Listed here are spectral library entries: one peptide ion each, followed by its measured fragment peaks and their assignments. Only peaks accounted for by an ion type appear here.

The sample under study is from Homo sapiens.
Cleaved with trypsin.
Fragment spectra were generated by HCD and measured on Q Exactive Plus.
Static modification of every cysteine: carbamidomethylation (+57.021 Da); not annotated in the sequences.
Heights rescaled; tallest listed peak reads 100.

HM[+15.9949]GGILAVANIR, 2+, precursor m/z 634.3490
110.072 100 immonium H
175.119 23 y1
221.103 28 b2-CH4SO
228.134 17 internal GGI
262.085 4 internal M[+15.9949]GG
285.102 18 b2
448.228 4 b5-CH4SO
473.280 6 y4
572.350 9 y5
643.388 20 y6
756.474 21 y7
869.545 5 y8
926.582 7 y9
983.600 68 y10
1066.636 41 y11-CH4SO
1130.621 6 y11
Posterior probability: 99%